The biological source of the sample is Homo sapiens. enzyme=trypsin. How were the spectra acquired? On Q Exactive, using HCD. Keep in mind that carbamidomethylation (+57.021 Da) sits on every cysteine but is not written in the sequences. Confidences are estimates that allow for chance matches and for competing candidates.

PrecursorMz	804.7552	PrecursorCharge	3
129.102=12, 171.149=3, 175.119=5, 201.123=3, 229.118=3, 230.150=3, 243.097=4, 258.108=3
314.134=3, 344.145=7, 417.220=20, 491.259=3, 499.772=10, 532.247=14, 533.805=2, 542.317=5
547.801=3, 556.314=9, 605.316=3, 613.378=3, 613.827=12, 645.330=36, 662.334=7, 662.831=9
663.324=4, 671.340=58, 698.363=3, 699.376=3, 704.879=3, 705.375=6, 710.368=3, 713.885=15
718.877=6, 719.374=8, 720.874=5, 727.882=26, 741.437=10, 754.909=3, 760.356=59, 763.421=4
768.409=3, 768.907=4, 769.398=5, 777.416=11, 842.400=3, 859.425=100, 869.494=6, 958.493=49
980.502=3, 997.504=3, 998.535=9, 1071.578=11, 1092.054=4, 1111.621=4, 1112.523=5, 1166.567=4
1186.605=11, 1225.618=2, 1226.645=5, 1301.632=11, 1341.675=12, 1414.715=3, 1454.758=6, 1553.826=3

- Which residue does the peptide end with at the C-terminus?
  That is arginine (R).

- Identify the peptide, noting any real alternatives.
  TKNRLQQELDDLVVDLDNQR - confident

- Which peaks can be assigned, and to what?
  175.119 is y1, 417.220 is y3, 532.247 is y4, 645.330 is y5, 760.356 is y6, 859.425 is y7, 958.493 is y8, 1071.578 is y9, 1186.605 is y10, 1301.632 is y11, 1414.715 is y12, 1092.054 is y18++, 230.150 is b2, 613.378 is b5, 741.437 is b6, 869.494 is b7, 998.535 is b8, 499.772 is b8++, 1111.621 is b9, 556.314 is b9++, 1226.645 is b10, 613.827 is b10++, 1341.675 is b11, 671.340 is b11++, 1454.758 is b12, 727.882 is b12++, 1553.826 is b13, 777.416 is b13++, 842.400 is y7-NH3, 491.259 is b8-NH3++, 547.801 is b9-NH3++, 605.316 is b10-NH3++, 662.334 is b11-H2O++, 662.831 is b11-NH3++, 718.877 is b12-H2O++, 719.374 is b12-NH3++, 768.409 is b13-H2O++, 768.907 is b13-NH3++, 201.123 is int(LD-CO), 229.118 is int(LD), 258.108 is int(QE), 344.145 is int(LDD)

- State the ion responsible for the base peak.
  The peak at m/z 859.425 is y7: the last 7 residues (VDLDNQR), charge 1+.

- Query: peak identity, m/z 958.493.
  For m/z 958.493, the assignment is y8: the last 8 residues (VVDLDNQR), charge 1+.

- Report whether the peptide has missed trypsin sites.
  n = 2; after K2 and R4.

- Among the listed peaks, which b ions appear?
  b2, b5, b6, b7, b8, b9, b10, b11, b12 and b13.